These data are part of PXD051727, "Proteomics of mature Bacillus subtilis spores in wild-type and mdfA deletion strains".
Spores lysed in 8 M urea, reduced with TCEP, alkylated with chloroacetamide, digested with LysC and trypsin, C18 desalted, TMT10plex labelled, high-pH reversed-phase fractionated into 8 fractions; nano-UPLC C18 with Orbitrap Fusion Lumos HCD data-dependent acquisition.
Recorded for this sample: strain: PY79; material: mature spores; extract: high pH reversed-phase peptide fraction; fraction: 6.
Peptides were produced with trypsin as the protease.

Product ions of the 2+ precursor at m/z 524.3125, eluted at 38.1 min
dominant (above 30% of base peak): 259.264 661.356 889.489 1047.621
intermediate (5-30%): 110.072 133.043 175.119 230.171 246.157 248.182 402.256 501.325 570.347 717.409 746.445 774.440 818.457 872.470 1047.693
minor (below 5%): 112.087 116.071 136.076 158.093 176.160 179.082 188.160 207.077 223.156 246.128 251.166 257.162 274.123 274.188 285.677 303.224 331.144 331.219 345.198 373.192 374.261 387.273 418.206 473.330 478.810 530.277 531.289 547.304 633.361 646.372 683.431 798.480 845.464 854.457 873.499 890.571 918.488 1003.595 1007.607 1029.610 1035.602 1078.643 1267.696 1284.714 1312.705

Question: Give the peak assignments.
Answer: y(1) +R 175.12, y(2) +V 274.19, y(3) +L 387.27, y(4) +C[Carbamidomethyl] 547.30, y(5) +V 646.37, y(6) +A 717.41, b(1) +[TMT6plex]-T 331.22, b(2) +A 402.26, b(3) +V 501.33, b(4) +C[Carbamidomethyl] 661.36, b(5) +L 774.44, y(1)-NH3 158.09, y(2)-NH3 257.16, y(4)-NH3 530.28, a(1) 303.22, a(2) 374.26, a(3) 473.33, a(4) 633.36, a(5) 746.45, p 1047.62, int(AVC[Carbamidomethyl]) 331.14, int(VC[Carbamidomethyl]L) 373.19, imm. R-NH3 112.09, imm. C(cam) 133.04, tag ion 230.17

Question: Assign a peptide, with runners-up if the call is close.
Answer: [TMT6plex]-TAVC[Carbamidomethyl]LVR
Confidence in the match: 99%

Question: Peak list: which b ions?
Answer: b1, b2, b3, b4 and b5.

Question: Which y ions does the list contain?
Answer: y1, y2, y3, y4, y5 and y6.